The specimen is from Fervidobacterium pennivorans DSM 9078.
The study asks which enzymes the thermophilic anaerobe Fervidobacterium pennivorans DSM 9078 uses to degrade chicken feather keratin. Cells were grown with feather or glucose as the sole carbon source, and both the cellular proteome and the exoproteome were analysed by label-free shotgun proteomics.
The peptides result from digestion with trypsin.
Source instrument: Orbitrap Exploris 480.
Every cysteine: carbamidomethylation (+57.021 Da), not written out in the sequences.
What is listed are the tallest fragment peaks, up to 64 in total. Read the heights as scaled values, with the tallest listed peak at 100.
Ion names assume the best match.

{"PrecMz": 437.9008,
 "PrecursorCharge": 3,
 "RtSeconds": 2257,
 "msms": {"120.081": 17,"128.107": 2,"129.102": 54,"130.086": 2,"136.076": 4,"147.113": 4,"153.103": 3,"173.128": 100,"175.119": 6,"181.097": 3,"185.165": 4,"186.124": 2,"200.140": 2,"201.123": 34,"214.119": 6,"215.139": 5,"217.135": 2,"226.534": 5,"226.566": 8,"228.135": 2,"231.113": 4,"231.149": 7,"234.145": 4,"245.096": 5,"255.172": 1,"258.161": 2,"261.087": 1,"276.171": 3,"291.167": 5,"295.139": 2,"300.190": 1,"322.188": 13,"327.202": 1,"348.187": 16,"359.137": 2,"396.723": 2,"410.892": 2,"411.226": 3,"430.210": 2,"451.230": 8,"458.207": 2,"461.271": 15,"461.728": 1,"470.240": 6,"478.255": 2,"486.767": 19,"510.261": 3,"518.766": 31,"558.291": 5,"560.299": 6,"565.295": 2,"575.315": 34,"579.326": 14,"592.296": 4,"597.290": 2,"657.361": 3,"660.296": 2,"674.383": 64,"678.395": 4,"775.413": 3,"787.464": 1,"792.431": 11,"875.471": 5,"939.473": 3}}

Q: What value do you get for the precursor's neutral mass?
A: Computed: 1310.681 Da. Method: (m/z − 1.00728) × 3.

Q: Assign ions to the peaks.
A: 518.766 [y8++]; 486.767 [y8-CH4SO++]; 120.081 [imm F]; 579.326 [y4]; 322.188 [y2]; 792.431 [y6]; 451.230 [y3]; 470.240 [y7++]; 560.299 [y9-CH4SO++]; 175.119 [y1]; 875.471 [y7-CH4SO]; 678.395 [y5]; 592.296 [y9++]; 276.171 [b2]; 775.413 [y6-NH3]; 939.473 [y7]; 458.207 [int PM[+15.9949]NV]; 258.161 [b2-H2O]; 359.137 [int PM[+15.9949]N]; 396.723 [y6++]; 461.728 [y7-NH3++]

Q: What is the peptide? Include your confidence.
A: {"KFPM[+15.9949]NVKEFR": "99%"}

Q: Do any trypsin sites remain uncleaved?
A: 2, after K1 and K7.